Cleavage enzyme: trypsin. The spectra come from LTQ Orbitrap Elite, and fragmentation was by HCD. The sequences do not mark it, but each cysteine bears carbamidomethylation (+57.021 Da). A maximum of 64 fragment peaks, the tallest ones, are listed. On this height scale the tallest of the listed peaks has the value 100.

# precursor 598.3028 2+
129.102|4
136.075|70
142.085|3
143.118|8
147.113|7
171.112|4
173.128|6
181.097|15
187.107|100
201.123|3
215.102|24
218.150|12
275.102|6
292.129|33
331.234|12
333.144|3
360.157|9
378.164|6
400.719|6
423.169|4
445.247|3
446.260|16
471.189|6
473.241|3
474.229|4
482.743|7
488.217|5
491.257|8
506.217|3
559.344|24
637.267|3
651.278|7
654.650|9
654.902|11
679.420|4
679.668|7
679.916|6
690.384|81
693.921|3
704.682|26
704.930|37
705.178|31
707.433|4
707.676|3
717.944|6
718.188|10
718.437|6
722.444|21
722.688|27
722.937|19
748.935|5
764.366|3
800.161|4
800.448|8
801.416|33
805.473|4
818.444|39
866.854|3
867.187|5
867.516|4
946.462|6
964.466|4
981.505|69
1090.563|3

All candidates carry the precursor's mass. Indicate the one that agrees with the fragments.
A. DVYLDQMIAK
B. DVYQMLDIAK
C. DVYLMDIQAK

Answer B: DVYQMLDIAK.

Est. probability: 99%
Peak annotations: 129.102 [y1-H2O], 136.075 [Imm-Y], 147.113 [y1], 187.107 [a2], 201.123 [y2-NH3], 215.102 [b2], 218.150 [y2], 292.129 [int. YQ], 331.234 [y3], 360.157 [b3-H2O], 378.164 [b3], 400.719 [y7-H2O++], 423.169 [int. YQM], 446.260 [y4], 473.241 [int. MLDI], 482.743 [y8-NH3++], 488.217 [b4-H2O], 491.257 [y8++], 559.344 [y5], 637.267 [b5], 690.384 [y6], 801.416 [y7-NH3], 818.444 [y7], 981.505 [y8]